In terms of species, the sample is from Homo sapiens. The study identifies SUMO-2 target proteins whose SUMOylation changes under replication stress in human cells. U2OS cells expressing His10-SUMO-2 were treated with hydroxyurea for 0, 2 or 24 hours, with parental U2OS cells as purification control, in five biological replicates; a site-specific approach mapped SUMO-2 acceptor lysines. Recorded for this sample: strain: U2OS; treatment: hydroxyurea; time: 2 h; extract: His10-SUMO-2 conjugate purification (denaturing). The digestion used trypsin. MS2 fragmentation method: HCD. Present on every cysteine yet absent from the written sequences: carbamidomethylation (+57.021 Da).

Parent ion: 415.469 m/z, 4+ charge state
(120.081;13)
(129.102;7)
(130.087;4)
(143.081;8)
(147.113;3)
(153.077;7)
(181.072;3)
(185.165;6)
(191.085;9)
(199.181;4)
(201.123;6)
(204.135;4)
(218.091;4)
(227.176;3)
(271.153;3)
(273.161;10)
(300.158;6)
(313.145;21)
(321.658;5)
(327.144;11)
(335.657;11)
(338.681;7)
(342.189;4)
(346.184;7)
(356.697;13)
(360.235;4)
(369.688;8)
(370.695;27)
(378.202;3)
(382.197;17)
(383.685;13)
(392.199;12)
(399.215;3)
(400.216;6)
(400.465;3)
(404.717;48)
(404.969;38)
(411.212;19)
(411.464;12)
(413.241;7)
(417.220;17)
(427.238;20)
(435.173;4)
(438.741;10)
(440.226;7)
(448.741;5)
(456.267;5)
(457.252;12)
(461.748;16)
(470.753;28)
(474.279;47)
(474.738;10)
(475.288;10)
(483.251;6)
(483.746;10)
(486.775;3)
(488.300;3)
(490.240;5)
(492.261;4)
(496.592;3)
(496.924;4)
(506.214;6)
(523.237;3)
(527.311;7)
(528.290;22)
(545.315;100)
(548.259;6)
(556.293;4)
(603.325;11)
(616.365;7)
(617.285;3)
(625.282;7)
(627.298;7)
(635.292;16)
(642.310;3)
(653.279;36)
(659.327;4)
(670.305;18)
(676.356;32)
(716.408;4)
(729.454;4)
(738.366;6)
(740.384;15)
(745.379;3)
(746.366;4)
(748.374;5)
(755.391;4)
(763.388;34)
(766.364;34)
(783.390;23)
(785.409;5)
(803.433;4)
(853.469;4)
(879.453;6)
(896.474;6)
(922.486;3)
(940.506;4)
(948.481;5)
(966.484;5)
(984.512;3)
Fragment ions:
120.081	F immonium
129.102	y1-H2O
130.087	y1-NH3
147.113	y1
153.077	a1
181.072	b1
199.181	LL-CO internal
201.123	LS internal
204.135	y2
218.091	b3-NH3++
227.176	LL internal
271.153	NR internal
273.161	y5++
327.144	b5-NH3++
335.657	b5++
338.681	y6++
342.189	ANR internal
360.235	y3
382.197	y7++
383.685	b6-NH3++
392.199	b6++
411.212	precursor-NH3++++
411.464	precursor-NH3++++ isotope
435.173	b3-NH3
438.741	y8++
440.226	b7-NH3++
448.741	b7++
456.267	y4-H2O
457.252	y4-NH3
474.279	y4
483.251	b8-H2O++
483.746	b8-NH3++
488.300	RAFL internal
490.240	DRAF internal
492.261	b8++
506.214	b4-NH3
523.237	b4
528.290	y5-NH3
545.315	y5
642.310	a5
653.279	b5-NH3
659.327	y6-NH3
670.305	b5
676.356	y6
745.379	y7-H2O
746.366	y7-NH3
755.391	a6
763.388	y7
766.364	b6-NH3
783.390	b6
879.453	b7-NH3
896.474	b7
966.484	b8-NH3
Best candidate: (carb)-HDRAFLLSMANRGK
P(correct): 99%
Next best: none found
Mods: carbamylation on the N-terminus; Monoisotopic mass: 1657.8471 Da; Backbone bonds with an ion: 11 of 13; Observed mass: 1657.847 Da; Stretches of unproven order: D2-A4